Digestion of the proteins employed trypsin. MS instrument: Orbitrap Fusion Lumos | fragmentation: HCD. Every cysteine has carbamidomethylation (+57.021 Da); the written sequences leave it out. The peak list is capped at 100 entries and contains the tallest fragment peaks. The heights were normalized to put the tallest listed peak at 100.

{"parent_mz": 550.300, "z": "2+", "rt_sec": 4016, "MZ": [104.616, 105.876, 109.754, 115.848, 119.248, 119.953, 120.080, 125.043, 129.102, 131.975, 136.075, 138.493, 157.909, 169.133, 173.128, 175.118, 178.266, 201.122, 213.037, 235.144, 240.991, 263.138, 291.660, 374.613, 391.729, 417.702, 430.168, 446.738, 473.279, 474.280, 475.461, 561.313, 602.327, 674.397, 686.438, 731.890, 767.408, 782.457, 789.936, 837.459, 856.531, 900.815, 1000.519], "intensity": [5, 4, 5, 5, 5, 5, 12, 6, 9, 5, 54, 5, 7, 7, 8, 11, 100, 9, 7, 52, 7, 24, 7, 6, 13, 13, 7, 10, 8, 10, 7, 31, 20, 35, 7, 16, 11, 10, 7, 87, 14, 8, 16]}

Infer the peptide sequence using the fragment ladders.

The precursor at m/z 550.300, charge 2+, has a neutral mass of 1098.585 Da.

y ions: C-terminus first, starting mass water plus a proton (19.018):
y1 175.118: +156.100 = R
y3 474.280: +299.162 = possibly L/I + W
y4 561.313: +87.033 = S
y5 674.397: +113.084 = L/I
y6 837.459: +163.062 = Y
y7 1000.519: +163.060 = Y
From the final y ion to the whole peptide (MH+): 99.07 = V

Partial sequence: VYYLS[gap 299.162]R. Leu and Ile weigh the same, so both are written L.

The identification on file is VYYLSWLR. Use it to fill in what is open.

The gap of 299.162 is WL, calculated 299.163.
Peptide mass: 1098.586 Da (calculated).

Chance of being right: 0.99
Annotated peaks: 175.118 -> y1 +R, 474.280 -> y3 +WL, 561.313 -> y4 +S, 674.397 -> y5 +L, 837.459 -> y6 +Y, 1000.519 -> y7 +Y, 263.138 -> b2 +VY, 235.144 -> a2, 173.128 -> internal LS-CO, 201.122 -> internal LS, 136.075 -> imm Y